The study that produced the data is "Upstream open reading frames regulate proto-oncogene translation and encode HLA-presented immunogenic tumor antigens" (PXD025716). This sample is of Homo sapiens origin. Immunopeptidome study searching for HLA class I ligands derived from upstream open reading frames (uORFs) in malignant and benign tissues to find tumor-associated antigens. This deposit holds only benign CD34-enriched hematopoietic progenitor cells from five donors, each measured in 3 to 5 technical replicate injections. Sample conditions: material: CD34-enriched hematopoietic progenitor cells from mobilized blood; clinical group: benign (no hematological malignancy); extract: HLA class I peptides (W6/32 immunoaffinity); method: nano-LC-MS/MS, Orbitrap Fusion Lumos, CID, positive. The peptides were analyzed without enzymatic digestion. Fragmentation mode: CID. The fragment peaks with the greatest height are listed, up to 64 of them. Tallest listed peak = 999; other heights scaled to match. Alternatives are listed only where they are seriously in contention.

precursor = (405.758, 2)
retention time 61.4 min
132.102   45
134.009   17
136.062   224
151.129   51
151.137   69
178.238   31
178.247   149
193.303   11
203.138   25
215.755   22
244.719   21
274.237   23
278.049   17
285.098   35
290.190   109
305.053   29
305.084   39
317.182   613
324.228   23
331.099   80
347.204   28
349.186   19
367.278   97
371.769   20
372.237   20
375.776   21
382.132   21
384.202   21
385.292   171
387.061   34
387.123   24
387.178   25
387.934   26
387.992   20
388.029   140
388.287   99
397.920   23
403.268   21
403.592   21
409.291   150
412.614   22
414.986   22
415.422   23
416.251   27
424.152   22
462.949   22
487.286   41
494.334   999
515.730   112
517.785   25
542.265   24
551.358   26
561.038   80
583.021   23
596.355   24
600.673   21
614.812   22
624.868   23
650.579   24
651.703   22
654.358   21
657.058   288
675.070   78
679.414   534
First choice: IPIAVGGAL
Chance of being right: 98%
Chemical formula: C38H67N9O10
Calculated monoisotopic mass: 809.5011 Da
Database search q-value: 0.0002
Source protein: Lysosome-associated membrane glycoprotein 1 (LAMP1, P11279)
Location: 384-392
Species: Homo sapiens
Neutral mass: 809.501 Da
Identified fragments:
132.102   45 y1
134.009   17 ?
136.062   224 ?
151.129   51 ?
151.137   69 ?
178.238   31 ?
178.247   149 ?
193.303   11 ?
203.138   25 y2
215.755   22 ?
244.719   21 ?
274.237   23 ?
278.049   17 ?
285.098   35 ?
290.190   109 ?
305.053   29 ?
305.084   39 ?
317.182   613 y4
324.228   23 b3
331.099   80 ?
347.204   28 ?
349.186   19 ?
367.278   97 ?
371.769   20 ?
372.237   20 ?
375.776   21 ?
382.132   21 ?
384.202   21 ?
385.292   171 ?
387.061   34 ?
387.123   24 ?
387.178   25 ?
387.934   26 ?
387.992   20 ?
388.029   140 ?
388.287   99 ?
397.920   23 ?
403.268   21 ?
403.592   21 ?
409.291   150 ?
412.614   22 ?
414.986   22 ?
415.422   23 ?
416.251   27 y5
424.152   22 ?
462.949   22 ?
487.286   41 y6
494.334   999 b5
515.730   112 ?
517.785   25 ?
542.265   24 ?
551.358   26 b6
561.038   80 ?
583.021   23 ?
596.355   24 ?
600.673   21 ?
614.812   22 ?
624.868   23 ?
650.579   24 ?
651.703   22 ?
654.358   21 ?
657.058   288 ?
675.070   78 ?
679.414   534 b8